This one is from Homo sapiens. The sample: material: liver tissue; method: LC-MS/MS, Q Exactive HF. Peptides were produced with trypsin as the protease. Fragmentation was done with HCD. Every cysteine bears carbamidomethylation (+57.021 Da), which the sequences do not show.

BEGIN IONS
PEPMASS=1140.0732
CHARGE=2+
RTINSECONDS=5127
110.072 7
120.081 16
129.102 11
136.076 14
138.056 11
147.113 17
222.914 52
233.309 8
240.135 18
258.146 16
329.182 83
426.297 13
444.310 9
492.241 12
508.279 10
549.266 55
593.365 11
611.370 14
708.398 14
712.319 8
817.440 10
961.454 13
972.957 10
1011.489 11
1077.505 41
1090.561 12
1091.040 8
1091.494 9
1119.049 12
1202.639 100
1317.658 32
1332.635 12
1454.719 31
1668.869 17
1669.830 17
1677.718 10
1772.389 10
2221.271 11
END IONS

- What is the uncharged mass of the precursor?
  2278.132 Da; that is (m/z − 1.00728) times 2.

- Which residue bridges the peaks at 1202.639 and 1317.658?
  Here the gap is 115.019, a match for aspartate (D) with its residue mass of 115.027.

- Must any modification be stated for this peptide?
  Yep: carbamylation on the N-terminus.

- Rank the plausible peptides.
  #1 (+43.01)-TIAYGYIHDPSGGPVSLDFVK	very high

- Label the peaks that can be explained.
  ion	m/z
y1	147.11
y4	508.28
y6	708.40
y12	1202.64
y13	1317.66
y14	1454.72
y19++	1011.49
b2	258.15
b3	329.18
b4	492.24
b5	549.27
b6	712.32
b9	1077.51
y1-H2O	129.10
b2-H2O	240.14
imm H	110.07
imm F	120.08
imm Y	136.08

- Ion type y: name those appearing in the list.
  y1, y4, y6, y12, y13, y14 and y19.

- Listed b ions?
  b2, b3, b4, b5, b6 and b9.

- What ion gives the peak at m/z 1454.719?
  The ion y14 accounts for m/z 1454.719: the last 14 residues (HDPSGGPVSLDFVK), charge 1+.